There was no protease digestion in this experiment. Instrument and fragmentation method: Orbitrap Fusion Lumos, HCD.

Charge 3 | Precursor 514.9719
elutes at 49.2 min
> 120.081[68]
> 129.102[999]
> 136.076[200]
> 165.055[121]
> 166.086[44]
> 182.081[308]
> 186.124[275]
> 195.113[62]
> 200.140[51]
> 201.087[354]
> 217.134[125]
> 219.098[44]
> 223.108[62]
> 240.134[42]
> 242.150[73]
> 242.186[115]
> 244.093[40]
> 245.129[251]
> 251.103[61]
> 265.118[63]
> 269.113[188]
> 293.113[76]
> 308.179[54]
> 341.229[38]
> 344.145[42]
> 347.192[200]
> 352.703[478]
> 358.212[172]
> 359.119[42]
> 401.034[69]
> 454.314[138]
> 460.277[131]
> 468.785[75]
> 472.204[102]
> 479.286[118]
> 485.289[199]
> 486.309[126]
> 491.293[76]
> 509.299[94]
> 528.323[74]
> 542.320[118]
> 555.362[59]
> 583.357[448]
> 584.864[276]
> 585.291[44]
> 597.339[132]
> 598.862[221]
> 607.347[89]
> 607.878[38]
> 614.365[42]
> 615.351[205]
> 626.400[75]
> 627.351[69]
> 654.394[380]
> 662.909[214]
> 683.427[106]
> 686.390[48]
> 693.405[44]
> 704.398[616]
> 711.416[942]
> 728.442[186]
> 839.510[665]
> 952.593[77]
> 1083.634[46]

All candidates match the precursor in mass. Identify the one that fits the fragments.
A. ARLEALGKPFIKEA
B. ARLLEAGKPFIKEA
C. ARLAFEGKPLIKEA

(B)
Number of matched b and y ions: 15 for A, 17 for B and 8 for C.

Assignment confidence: secure, 99%
Matched peaks:
F immonium	120.081
internal GK	186.124
y2-H2O	201.087
internal PF-CO	217.134
y2	219.098
internal IK	242.186
internal PF	245.129
b3	341.229
y3	347.192
y6++	352.703
internal PFI	358.212
b4	454.314
y4	460.277
b9++	468.785
internal KPFI	486.309
y13+++	491.293
precursor-NH3+++	509.299
b10++	542.320
a5	555.362
b5	583.357
b11++	598.862
y5	607.347
internal PFIKE	615.351
a6	626.400
b6	654.394
b12++	662.909
y6-H2O	686.390
b7-H2O	693.405
y6	704.398
b7	711.416
b8	839.510
b10	1083.634